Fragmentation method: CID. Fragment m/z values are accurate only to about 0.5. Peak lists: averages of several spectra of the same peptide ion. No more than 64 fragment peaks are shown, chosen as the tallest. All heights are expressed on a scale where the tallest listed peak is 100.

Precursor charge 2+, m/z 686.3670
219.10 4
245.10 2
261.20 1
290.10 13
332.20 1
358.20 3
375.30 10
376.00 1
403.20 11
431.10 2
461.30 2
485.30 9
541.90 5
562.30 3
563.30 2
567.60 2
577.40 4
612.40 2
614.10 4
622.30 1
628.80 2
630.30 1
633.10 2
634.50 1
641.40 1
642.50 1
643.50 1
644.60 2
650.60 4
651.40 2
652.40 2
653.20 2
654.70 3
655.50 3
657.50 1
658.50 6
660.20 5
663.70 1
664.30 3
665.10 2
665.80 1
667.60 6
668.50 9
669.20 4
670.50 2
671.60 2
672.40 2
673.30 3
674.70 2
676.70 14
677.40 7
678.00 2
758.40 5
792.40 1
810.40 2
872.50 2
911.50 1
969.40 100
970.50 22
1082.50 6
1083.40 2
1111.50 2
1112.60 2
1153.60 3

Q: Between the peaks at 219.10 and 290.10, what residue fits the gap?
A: The distance between the peaks is 71.00, which fits the residue mass of alanine (A), 71.04.

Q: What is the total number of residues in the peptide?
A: The peptide is 13 residues long.

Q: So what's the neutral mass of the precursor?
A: The expression (m/z − 1.00728) × 2 evaluates to 1370.719 Da.

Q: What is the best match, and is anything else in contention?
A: FAALPNPVTAENK, 99%

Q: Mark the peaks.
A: 219.10: b2; 290.10: b3; 375.30: a4; 403.20: b4; 485.30: y9++; 541.90: y10++; 562.30: y5; 577.40: y11++; 677.40: parent-H2O++; 758.40: y7; 872.50: y8; 911.50: b9; 969.40: y9; 970.50: y9 13C; 1082.50: y10; 1083.40: y10 13C; 1153.60: y11

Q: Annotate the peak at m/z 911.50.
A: m/z 911.50, ion b9, the first 9 residues (FAALPNPVT), charge 1+.

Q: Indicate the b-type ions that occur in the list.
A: b2, b3, b4 and b9.

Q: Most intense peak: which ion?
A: Identity of m/z 969.40: y9 - the last 9 residues (PNPVTAENK), charge 1+.